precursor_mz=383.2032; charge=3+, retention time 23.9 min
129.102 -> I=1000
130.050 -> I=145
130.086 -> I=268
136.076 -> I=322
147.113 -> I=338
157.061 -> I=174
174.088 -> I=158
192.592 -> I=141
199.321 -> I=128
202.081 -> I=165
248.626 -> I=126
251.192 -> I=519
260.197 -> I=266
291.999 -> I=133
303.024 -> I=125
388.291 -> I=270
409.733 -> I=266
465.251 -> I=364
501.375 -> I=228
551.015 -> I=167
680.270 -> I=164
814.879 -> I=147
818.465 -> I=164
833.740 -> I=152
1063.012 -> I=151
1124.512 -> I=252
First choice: NSQDSDLKIK - near certain
Calculated mass: 1146.5881 Da
Error: -0.3 ppm
Bonds covered: 6 of 9
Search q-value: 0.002
Organism: Homo sapiens
Observed mass: 1146.588 Da
Interpreted peaks: 147.11 -> y1+ | 260.20 -> y2+ | 388.29 -> y3+ | 501.38 -> y4+ | 251.19 -> y4++ | 818.47 -> y7+ | 409.73 -> y7++ | 202.08 -> b2+ | 129.10 -> y1-H2O+ | 130.09 -> y1-NH3+ | 465.25 -> y8-NH3++ | 174.09 -> a2+

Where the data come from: The sample material stems from Homo sapiens. Sample conditions: strain: HEK293T; material: cells; extract: in-gel tryptic digest of gel slices. Peptides were produced with trypsin as the protease. Precursors were fragmented using HCD; instrument: Orbitrap Fusion.